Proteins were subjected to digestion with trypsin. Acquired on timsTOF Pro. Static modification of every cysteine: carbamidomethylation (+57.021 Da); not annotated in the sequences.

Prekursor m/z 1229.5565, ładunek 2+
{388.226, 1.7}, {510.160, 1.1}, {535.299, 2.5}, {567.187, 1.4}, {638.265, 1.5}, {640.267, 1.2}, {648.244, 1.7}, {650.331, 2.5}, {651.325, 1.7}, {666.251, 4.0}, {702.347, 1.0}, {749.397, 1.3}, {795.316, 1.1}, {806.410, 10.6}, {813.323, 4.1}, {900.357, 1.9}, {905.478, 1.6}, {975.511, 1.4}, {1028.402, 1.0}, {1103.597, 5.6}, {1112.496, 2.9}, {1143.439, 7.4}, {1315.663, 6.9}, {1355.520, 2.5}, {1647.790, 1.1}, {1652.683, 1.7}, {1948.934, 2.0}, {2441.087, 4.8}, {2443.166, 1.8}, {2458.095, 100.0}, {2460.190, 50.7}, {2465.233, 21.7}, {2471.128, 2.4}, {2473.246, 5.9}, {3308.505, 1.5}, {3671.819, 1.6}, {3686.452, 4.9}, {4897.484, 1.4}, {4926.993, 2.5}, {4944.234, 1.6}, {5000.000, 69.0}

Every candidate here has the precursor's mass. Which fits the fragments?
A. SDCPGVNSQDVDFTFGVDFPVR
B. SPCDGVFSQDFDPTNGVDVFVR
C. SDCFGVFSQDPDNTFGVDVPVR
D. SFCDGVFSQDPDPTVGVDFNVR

D, that is, SFCDGVFSQDPDPTVGVDFNVR. Matched b and y ions stand at 1 for A, 3 for B, 11 for C and 19 for D.

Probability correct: 0.99
Fragment annotation:
- y3 +NVR, 388.226
- y4 +F, 535.299
- y5 +D, 650.331
- y6 +V, 749.397
- y7 +G, 806.410
- y8 +V, 905.478
- y10 +PT, 1103.597
- y12 +PD, 1315.663
- y18, 1948.934
- y20++ +CD, 1112.496
- b4, 510.160
- b5 +G, 567.187
- b6 +V, 666.251
- b7 +F, 813.323
- b8 +S, 900.357
- b9 +Q, 1028.402
- b10 +D, 1143.439
- b12 +PD, 1355.520
- b15 +PTV, 1652.683
- b6-H2O, 648.244
- b7-H2O, 795.316
- precursor, 2458.095